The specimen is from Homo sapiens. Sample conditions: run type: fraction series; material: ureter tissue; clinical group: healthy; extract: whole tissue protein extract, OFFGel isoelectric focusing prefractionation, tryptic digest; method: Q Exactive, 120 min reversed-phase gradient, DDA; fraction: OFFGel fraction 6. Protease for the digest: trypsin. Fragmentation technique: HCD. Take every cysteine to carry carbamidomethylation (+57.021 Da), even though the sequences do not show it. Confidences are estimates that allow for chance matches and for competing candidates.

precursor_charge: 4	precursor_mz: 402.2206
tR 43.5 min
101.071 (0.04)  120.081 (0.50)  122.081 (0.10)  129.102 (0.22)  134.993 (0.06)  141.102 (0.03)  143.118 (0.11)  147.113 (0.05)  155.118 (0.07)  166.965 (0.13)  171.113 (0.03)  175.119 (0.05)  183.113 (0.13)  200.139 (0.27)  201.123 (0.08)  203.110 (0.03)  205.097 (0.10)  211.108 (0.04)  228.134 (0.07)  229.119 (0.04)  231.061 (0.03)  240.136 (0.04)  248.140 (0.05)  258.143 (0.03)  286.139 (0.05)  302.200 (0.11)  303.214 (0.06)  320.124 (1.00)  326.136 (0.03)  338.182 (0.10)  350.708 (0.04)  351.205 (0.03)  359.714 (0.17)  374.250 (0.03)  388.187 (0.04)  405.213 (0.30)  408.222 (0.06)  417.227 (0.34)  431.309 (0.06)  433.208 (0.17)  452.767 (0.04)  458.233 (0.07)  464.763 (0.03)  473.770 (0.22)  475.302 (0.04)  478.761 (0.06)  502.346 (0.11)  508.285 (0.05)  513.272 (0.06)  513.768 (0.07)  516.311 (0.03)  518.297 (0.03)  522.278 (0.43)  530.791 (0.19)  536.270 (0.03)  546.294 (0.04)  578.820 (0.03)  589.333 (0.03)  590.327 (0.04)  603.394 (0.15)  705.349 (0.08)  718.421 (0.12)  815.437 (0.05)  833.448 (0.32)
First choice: FGDLLNIDDTAKRK
Confidence: secure, 99%
Mods: none
Chemical formula: C70H116N20O23
Precursor error: +0.7 ppm
Explained intensity: 76%
Bond coverage: 12 of 13
Source protein: Sorbin and SH3 domain-containing protein 1 (SORBS1, Q9BX66)
Annotation: b_3 at 320.124, imm. F at 120.081, y_9-NH3²⁺ at 522.278, y_7²⁺ at 417.227, y_7 at 833.448, a_4 at 405.213, internal AK at 200.139, y_8²⁺ at 473.770, y_1-H2O at 129.102, y_9²⁺ at 530.791, y_6²⁺ at 359.714, b_4 at 433.208, y_5 at 603.394, y_6 at 718.421, y_4 at 502.346, y_5²⁺ at 302.200, b_2 at 205.097, internal DL-CO at 201.123, internal LN at 228.134, y_2 at 303.214, y_7-H2O²⁺ at 408.222, y_3 at 431.309, internal GDL at 286.139, y_1 at 147.113, y_7-H2O at 815.437, internal DL at 229.119, b_5 at 546.294, y_6-H2O²⁺ at 350.708, y_6-NH3²⁺ at 351.205, y_10-NH3²⁺ at 578.820, a_5 at 518.297, y_8-H2O²⁺ at 464.763, internal DD at 231.061